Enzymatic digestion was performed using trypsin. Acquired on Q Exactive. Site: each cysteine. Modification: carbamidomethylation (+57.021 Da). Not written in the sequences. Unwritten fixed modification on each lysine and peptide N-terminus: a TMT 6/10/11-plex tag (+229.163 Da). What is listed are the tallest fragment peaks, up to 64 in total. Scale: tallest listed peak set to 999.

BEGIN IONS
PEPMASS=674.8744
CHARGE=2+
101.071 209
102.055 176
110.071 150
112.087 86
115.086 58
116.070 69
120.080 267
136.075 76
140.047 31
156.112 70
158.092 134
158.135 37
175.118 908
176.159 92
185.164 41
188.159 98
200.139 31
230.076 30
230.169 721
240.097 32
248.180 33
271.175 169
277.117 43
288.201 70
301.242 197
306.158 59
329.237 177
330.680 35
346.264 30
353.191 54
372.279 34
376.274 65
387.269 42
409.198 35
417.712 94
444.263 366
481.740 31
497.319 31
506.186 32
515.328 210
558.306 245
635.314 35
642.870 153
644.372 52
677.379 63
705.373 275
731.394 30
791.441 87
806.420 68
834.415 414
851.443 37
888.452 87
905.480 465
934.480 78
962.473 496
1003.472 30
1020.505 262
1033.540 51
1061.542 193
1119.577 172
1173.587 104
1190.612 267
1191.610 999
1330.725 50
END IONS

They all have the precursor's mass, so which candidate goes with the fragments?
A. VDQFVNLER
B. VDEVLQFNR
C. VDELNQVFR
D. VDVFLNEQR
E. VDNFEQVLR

Answer: E, VDNFEQVLR.

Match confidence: 99%
Labelled peaks:
m/z 175.12: y1
m/z 230.17: whole tag
m/z 962.47: b6
m/z 905.48: y7
m/z 834.42: b5
m/z 444.26: b2
m/z 705.37: b4
m/z 120.08: imm F
m/z 1020.51: y8
m/z 558.31: b3
m/z 515.33: y4
m/z 101.07: imm Q
m/z 301.24: a1
m/z 1061.54: b7
m/z 329.24: b1
m/z 102.06: imm E
m/z 271.18: y2-17
m/z 158.09: y1-17
m/z 791.44: y6
m/z 888.45: y7-17
m/z 112.09: imm R-17
m/z 934.48: a6
m/z 288.20: y2
m/z 806.42: a5
m/z 677.38: a4
m/z 644.37: y5
m/z 1033.54: a7
m/z 277.12: FE internal
m/z 387.27: y3
m/z 506.19: DNFE internal
m/z 497.32: y4-18
m/z 1003.47: y8-17
m/z 230.08: DN internal